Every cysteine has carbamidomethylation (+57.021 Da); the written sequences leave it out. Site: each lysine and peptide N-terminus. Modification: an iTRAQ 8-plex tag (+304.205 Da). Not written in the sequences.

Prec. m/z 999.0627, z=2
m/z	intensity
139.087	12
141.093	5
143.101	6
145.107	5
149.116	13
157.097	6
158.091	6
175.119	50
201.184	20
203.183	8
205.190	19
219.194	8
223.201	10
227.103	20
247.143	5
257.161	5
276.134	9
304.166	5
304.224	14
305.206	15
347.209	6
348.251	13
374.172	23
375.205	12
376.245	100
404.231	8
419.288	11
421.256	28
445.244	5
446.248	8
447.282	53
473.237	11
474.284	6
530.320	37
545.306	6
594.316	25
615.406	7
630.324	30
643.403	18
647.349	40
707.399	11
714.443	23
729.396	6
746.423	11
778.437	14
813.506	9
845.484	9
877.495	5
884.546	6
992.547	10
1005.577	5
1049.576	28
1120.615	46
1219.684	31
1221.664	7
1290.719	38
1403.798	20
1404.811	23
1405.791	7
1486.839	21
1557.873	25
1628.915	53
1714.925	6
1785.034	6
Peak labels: 175.12 = y1 | 421.26 = y3 | 647.35 = y5 | 746.42 = y6 | 845.48 = y7 | 992.55 = y8 | 1049.58 = y9 | 1120.62 = y10 | 1219.68 = y11 | 1290.72 = y12 | 1403.80 = y13 | 376.25 = b1 | 447.28 = b2 | 594.32 = b3 | 707.40 = b4 | 778.44 = b5 | 877.50 = b6 | 1005.58 = b8 | 158.09 = y1-NH3 | 257.16 = y2-NH3 | 404.23 = y3-NH3 | 630.32 = y5-NH3 | 729.40 = y6-NH3 | 1486.84 = y14-CH4SO | 1557.87 = y15-CH4SO | 530.32 = b3-CH4SO | 643.40 = b4-CH4SO | 714.44 = b5-CH4SO | 813.51 = b6-CH4SO | 884.55 = b7-CH4SO | 348.25 = a1 | 419.29 = a2 | 227.10 = int PE | 247.14 = int FV | 276.13 = int AGF | 304.17 = int GFV | 374.17 = int PEF | 473.24 = int VPEF | 1404.81 = y13 isotope
Rank 1: AAM(+15.99)LAVAGFVVPEFVR
Estimated confidence: 0.99
Molecular formula: C86[13C]7H149N22[15N]O23S | Bond coverage: 13 of 15 | Precursor neutral mass: 1996.111 Da | Stretches of unproven order: P12-E13, F14-V15

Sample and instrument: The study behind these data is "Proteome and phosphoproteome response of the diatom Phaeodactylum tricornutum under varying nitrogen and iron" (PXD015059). The sample material stems from Phaeodactylum tricornutum. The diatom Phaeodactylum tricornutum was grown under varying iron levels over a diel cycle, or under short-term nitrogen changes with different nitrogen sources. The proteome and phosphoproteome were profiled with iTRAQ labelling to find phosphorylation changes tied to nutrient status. Enzyme used for proteolysis: trypsin. Spectra from LTQ Orbitrap Velos.